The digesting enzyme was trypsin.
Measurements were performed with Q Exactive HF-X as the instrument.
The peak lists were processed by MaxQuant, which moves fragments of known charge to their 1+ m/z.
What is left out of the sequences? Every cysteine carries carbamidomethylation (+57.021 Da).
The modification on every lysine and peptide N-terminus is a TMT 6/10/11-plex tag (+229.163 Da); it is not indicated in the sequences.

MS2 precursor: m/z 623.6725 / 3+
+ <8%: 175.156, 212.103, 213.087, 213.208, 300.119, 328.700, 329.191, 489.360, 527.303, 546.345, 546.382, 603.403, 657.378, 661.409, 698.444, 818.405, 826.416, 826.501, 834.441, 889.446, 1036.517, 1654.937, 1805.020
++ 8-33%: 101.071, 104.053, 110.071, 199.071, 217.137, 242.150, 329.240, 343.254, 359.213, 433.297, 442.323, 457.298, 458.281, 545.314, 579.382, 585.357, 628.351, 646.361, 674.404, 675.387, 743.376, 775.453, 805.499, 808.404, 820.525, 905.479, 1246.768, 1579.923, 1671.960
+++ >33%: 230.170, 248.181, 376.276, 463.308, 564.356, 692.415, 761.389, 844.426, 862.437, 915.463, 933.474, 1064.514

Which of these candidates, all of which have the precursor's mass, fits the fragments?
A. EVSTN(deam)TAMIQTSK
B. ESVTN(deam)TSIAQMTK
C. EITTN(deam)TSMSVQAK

Answer: A

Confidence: 99%
What each peak is:
y1	376.276
y2	463.308
y3	564.356
y4	692.415
y5	805.499
b1	359.213
b2	458.281
b3	545.314
b4	646.361
b5	761.389
b6	862.437
b7	933.474
b8	1064.514
y3-H2O	546.345
y4-H2O	674.404
y4-NH3	675.387
b3-H2O	527.303
b4-H2O	628.351
b5-H2O	743.376
b6-H2O	844.426
b7-H2O	915.463
a6	834.441
a7	905.479
a8	1036.517
int. IQ	242.150
Imm-Q	101.071
Imm-M	104.053
intact tag	230.170